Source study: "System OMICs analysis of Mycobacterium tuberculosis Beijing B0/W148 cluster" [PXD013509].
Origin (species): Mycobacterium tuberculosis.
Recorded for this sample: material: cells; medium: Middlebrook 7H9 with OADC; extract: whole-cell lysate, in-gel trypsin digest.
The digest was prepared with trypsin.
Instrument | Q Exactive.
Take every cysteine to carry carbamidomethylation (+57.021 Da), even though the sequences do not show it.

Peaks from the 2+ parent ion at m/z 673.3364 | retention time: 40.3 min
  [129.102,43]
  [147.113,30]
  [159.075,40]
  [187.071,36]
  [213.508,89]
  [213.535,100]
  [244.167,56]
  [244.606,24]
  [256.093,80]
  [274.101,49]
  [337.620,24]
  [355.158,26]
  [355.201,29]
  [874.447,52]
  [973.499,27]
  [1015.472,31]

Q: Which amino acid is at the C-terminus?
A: K = lysine.

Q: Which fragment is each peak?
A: y1+ = 147.113, y2+ = 244.167, y7+ = 874.447, y8+ = 973.499, b2+ = 187.071, b3+ = 274.101, y1-H2O+ = 129.102, y3-H2O+ = 355.201, b3-H2O+ = 256.093, b4-H2O+ = 355.158, a2+ = 159.075

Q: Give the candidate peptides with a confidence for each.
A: DASVVCIVEEPK
How sure: almost certain

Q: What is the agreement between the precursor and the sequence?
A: Expected m/z 673.3370; deviation -0.9 ppm.

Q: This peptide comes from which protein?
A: Recombination protein RecR (recR, P9WHI3), residues 77 to 88.

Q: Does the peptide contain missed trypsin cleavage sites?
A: Missed cleavages: none.